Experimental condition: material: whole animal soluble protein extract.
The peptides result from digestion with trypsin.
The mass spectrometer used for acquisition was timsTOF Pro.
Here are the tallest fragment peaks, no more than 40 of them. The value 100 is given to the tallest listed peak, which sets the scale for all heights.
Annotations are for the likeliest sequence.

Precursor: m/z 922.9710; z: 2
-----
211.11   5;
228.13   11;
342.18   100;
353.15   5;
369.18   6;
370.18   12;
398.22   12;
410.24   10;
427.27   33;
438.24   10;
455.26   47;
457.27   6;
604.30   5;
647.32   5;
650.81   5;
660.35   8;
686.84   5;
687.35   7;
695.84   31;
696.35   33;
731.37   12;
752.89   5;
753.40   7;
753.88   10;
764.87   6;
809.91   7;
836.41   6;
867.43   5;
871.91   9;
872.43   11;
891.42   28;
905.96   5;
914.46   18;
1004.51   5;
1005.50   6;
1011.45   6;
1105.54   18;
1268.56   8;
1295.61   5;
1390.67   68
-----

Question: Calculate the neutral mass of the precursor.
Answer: The m/z less the proton mass (1.00728), all multiplied by 2, is 1843.927 Da.

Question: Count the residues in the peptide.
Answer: 16 residues.

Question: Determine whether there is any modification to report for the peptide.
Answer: Yes, the peptide carries carbamidomethylation on C10.

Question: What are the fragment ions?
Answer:
- 398.22: y3 +NHK
- 660.35: y5 +YV
- 731.37: y6 +A
- 891.42: y7 +C(cam)
- 1004.51: y8 +L
- 1105.54: y9 +T
- 647.32: y11 2+ +ST
- 1390.67: y12 +P
- 695.84: y12 2+
- 228.13: b2 +LN
- 342.18: b3 +N
- 455.26: b4 +L
- 686.84: y12-H2O 2+
- 211.11: b2-NH3
- 438.24: b4-NH3
- 427.27: a4
- 914.46: precursor-NH3 2+
- 696.35: y12 2+ isotope

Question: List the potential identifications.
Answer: LNNLPSTTLC(cam)AYVNHK
Reliability: firm, 99%